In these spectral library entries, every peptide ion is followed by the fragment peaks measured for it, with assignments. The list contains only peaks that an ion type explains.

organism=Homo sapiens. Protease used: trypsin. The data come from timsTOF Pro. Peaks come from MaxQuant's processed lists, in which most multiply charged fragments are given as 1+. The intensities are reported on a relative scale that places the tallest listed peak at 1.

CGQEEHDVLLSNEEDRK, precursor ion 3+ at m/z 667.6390
274.144|0.07(y4^2+) 303.209|0.06(y2) 449.671|0.06(b8^2+) 547.279|0.07(y4) 552.288|0.07(y9^2+) 676.326|0.17(y5)
799.273|0.09(b7) 877.411|0.18(y7) 898.342|0.42(b8) 990.485|0.09(y8) 1011.426|0.25(b9) 1454.728|0.10(y12)
1712.795|0.10(y14) 1897.894|0.08(y16) 2000.907|1.00(parent)
Reliability: very strong

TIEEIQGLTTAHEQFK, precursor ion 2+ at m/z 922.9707
344.176|0.08(b3) 354.165|0.03(int. IEE-H2O) 372.176|0.04(int. IEE) 422.239|0.03(y3) 445.232|0.03(a4) 455.213|0.06(b4-H2O)
473.223|0.42(b4) 533.268|0.03(y4-H2O) 558.311|0.07(a5) 568.297|0.06(b5-H2O) 586.308|0.13(b5) 688.341|0.18(y5)
714.367|0.05(b6) 759.379|0.11(y6) 771.390|0.07(b7) 860.427|0.08(y7) 961.476|0.24(y8) 1074.559|0.12(y9)
1131.583|0.37(y10) 1242.620|0.16(y11-NH3) 1259.645|0.19(y11) 1372.720|0.12(y12) 1483.771|0.04(y13-H2O) 1501.760|0.05(y13)
1612.795|0.07(y14-H2O) 1630.813|0.19(y14) 1844.945|1.00(parent)
Reliability: very strong

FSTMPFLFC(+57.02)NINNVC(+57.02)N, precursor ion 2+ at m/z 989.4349
276.066|0.25(y2-NH3) 293.090|1.00(y2) 318.145|0.95(b3-H2O) 336.152|0.53(b3) 358.213|0.34(int. PFL) 392.159|0.37(y3)
467.192|0.31(b4) 488.194|0.34(y4-H2O) 620.248|0.66(y5) 716.301|0.24(y6-NH3) 733.332|0.21(y6) 779.359|0.24(int. PFLFC(+57.02)N)
806.393|0.44(b7-H2O) 824.404|0.70(b7) 847.370|0.27(y7) 953.462|0.28(b8-H2O) 954.467|0.29(b8-H2O isotope) 971.471|0.41(b8)
1007.411|0.44(y8) 1154.488|0.28(y9)
Reliability: very strong

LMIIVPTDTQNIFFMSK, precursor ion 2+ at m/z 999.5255
217.135|0.03(a2) 245.131|0.09(b2) 326.243|0.09(int. IIV) 358.214|0.55(b3) 443.303|0.17(a4) 457.282|0.36(int. MIIV)
471.298|0.48(b4) 512.254|0.05(y4) 542.373|0.09(a5) 570.367|0.27(b5) 657.284|0.03(int. PTDTQN) 659.323|0.11(y5)
772.407|0.04(y6) 869.440|0.02(y7-NH3) 886.451|0.02(y7) 1014.509|0.03(y8) 1115.560|0.05(y9) 1428.689|1.00(y12)
1527.759|0.20(y13)
Reliability: very strong